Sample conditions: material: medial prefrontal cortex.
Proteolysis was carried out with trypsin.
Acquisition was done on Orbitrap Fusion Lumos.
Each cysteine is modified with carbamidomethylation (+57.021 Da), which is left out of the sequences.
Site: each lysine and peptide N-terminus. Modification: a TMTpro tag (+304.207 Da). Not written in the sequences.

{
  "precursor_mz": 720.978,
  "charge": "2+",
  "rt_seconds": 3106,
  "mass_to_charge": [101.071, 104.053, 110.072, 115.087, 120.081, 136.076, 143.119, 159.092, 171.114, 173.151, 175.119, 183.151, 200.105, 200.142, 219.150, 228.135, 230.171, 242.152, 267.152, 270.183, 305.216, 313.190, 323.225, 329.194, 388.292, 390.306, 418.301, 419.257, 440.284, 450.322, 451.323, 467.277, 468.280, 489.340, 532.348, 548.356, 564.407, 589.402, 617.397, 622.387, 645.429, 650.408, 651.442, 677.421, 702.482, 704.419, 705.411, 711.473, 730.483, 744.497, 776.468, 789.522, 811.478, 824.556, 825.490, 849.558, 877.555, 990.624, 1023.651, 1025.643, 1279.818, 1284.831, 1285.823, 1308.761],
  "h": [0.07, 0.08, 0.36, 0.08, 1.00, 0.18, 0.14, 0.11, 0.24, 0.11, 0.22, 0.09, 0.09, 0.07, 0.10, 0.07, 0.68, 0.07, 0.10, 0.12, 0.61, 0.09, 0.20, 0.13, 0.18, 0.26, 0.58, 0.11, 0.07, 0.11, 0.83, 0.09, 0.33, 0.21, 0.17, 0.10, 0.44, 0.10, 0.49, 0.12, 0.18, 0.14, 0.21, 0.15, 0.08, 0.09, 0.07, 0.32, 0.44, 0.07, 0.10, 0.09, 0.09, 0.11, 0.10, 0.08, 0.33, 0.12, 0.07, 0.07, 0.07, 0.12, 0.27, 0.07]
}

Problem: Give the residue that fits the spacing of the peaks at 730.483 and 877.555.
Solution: Subtraction gives 147.072, which matches the residue mass of phenylalanine (F) (147.068).

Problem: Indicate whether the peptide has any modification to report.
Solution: No modifications to list.

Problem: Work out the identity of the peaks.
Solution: [(451.323, "y1 +K"), (564.407, "y2 +I"), (711.473, "y3 +F"), (824.556, "y4 +L"), (1023.651, "y6 +AQ"), (418.301, "b1 +L"), (489.340, "b2 +A"), (617.397, "b3 +Q"), (730.483, "b4 +L"), (877.555, "b5 +F"), (990.624, "b6 +I"), (390.306, "a1"), (589.402, "a3"), (702.482, "a4"), (849.558, "a5"), (200.105, "int(AQ)"), (242.152, "int(QL)"), (313.190, "int(AQL)"), (101.071, "immonium Q"), (120.081, "immonium F"), (305.216, "tag ion")]

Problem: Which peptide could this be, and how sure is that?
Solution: LAQLFIK (0.99)

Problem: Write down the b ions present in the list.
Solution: b1, b2, b3, b4, b5 and b6.

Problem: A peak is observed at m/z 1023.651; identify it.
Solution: The ion at m/z 1023.651 is y6, corresponding to the last 6 residues (AQLFIK), charge 1+.

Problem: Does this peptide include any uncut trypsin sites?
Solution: No site was missed.

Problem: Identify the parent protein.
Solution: Rho guanine nucleotide exchange factor 25 (Arhgef25, Q9CWR0), residues 274 to 280 (not unique: other genes encoding it, 1).